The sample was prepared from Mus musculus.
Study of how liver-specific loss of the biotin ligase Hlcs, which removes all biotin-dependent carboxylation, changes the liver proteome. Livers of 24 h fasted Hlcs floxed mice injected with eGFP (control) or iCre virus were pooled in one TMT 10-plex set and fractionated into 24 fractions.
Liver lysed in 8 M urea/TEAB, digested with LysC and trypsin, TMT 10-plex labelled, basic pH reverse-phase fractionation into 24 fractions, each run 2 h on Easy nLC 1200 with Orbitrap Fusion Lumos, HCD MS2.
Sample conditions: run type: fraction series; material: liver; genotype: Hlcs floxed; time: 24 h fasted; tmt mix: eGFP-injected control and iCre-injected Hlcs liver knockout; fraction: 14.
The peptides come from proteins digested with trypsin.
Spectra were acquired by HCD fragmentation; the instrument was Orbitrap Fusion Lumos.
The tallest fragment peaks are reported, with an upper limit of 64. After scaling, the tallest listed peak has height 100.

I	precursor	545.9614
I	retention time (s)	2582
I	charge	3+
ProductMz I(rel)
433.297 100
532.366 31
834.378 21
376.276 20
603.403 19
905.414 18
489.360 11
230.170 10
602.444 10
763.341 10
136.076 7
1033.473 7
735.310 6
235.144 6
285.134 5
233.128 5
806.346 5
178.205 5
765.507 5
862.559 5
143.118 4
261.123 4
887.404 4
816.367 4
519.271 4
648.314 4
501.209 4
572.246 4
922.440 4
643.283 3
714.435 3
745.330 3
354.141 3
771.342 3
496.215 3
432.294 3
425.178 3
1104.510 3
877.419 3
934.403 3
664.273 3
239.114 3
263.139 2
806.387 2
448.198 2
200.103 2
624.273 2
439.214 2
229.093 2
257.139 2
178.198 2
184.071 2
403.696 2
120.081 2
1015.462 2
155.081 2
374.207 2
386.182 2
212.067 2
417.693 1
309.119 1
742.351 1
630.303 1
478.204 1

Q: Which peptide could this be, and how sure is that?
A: VYFHTDAAQAVGK(tmt)
Chance of being right: 0.99
Runners-up: none

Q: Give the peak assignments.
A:
mz,ion
376.276,y1
433.297,y2
532.366,y3
603.403,y4
263.139,b2
648.314,b5
763.341,b6
834.378,b7
417.693,b7++
905.414,b8
1033.473,b9
1104.510,b10
714.435,y5-NH3
630.303,b5-H2O
745.330,b6-H2O
816.367,b7-H2O
887.404,b8-H2O
1015.462,b9-H2O
235.144,a2
806.387,a7
877.419,a8
200.103,int AQ
239.114,int HT
257.139,int FH-CO
285.134,int FH
354.141,int HTD
386.182,int FHT
425.178,int HTDA
448.198,int YFH
501.209,int FHTD
120.081,immonium F
136.076,immonium Y
230.170,intact tag

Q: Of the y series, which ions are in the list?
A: y1, y2, y3 and y4.

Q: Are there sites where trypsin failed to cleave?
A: Missed sites: 0.

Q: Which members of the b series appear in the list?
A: b2, b5, b6, b7, b8, b9 and b10.

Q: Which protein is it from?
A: Cysteine desulfurase (Nfs1, Q9Z1J3), residues 229 to 241.